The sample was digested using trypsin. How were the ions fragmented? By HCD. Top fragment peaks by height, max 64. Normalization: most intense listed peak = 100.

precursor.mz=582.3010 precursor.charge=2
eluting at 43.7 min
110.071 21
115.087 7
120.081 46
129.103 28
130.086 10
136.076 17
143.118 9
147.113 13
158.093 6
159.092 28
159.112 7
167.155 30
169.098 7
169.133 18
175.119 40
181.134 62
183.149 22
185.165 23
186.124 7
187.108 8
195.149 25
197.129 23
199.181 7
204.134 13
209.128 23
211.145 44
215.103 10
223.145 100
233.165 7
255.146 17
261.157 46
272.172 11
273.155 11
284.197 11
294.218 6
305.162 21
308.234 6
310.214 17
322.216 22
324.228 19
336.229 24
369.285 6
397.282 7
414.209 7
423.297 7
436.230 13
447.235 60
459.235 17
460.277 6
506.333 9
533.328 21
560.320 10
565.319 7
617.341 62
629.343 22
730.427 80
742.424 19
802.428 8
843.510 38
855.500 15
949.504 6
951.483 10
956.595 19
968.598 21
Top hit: VDFGDAVALEK
Chance of being right: 90%
Lower-ranked matches: n/a
Molecular formula: C52H82N12O18 | Calculated mass: 1162.5870 Da | Mass error: +0.4 ppm | Cleavages seen: 4 of 10 | Neutral mass: 1162.587 Da
Ions assigned: 120.081 immonium F, 129.103 y1-18, 147.113 y1, 215.103 b2, 130.086 y1-17, 802.428 y8, 187.108 a2, 949.504 y9, 460.277 y4